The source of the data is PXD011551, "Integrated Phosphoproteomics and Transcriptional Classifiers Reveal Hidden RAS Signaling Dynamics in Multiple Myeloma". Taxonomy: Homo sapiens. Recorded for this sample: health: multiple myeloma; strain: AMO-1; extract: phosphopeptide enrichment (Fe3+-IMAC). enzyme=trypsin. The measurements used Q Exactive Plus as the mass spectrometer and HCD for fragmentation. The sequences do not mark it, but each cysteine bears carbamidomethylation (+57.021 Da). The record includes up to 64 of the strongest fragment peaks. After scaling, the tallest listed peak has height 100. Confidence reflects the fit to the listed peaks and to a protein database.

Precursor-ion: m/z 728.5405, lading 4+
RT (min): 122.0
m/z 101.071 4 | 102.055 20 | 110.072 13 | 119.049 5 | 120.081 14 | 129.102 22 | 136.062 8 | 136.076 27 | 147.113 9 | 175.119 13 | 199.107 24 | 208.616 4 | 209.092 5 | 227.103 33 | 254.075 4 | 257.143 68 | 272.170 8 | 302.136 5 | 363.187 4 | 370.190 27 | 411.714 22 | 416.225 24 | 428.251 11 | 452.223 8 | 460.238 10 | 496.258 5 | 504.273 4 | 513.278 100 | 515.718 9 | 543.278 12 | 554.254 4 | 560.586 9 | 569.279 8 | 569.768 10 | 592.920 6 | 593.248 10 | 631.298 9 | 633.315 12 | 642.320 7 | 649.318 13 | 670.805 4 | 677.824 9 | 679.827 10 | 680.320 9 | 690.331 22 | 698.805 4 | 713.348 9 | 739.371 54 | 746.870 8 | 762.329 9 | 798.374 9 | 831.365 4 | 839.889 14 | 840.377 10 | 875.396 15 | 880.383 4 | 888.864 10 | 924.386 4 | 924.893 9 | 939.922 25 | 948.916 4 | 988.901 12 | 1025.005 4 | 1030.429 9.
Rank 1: RREEGPPPPS[Phospho]PDGAS[Phospho]S[Phospho]DAEPEPPSGR (highly likely)
Mods: phosphorylation on S10, phosphorylation on S15 and phosphorylation on S16; Theoretical neutral mass: 2910.1260 Da; Precursor error: +2.4 ppm; Share of listed intensity explained: 53%; Backbone bonds with an ion: 9 of 25; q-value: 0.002; From protein: Structural maintenance of chromosomes protein 4 (SMC4, Q9NTJ3); Location: 13-38; Protein's organism: Homo sapiens; Order taken from the database: R1-P6, P9-A14, S15-E19, P23-G25
Marked peaks:
imm. E	102.055
y1	175.119
int(EP-CO)	199.107
y4++	208.616
int(EP-H2O)	209.092
int(EP)	227.103
y5++	257.143
b6++	363.187
y7++	370.190
b7++	411.714
y4	416.225
b8++	460.238
y5	513.278
b10-H3PO4++	543.278
y6	642.320
b12-H3PO4++	649.318
b13-H3PO4++	677.824
b14-H3PO4++	713.348
y7	739.371
b14++	762.329